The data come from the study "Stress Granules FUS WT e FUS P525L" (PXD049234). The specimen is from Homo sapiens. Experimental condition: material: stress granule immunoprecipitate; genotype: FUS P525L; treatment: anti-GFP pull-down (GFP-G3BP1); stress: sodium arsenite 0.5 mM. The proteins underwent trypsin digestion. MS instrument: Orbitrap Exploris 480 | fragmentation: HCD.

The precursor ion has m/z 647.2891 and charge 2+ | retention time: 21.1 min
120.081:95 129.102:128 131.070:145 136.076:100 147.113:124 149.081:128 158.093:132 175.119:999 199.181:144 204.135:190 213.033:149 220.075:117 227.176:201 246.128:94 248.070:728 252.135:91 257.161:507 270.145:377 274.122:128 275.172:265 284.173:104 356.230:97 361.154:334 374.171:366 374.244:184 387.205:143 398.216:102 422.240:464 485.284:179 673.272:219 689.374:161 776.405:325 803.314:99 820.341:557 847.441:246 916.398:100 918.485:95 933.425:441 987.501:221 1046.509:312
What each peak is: 147.113 (y1), 284.173 (y2), 398.216 (y3), 673.272 (y5), 820.341 (y6), 933.425 (y7), 1046.509 (y8), 248.070 (b2), 361.154 (b3), 129.102 (y1-H2O), 803.314 (y6-NH3), 916.398 (y7-NH3), 220.075 (a2), 374.244 (int. LLF), 387.205 (int. C(cam)LL), 120.081 (F immonium)
Peptide candidates:
  SC(cam)LLFC(cam)DNHK [99%]
Chemical formula: C54H84N16O17S2; Calculated mass: 1292.5642 Da; Error: -0.4 ppm; Cleavages seen: 7 of 9; Taxon: Homo sapiens; Precursor neutral mass: 1292.564 Da; Stretches of unproven order: S1-C2, C6-D7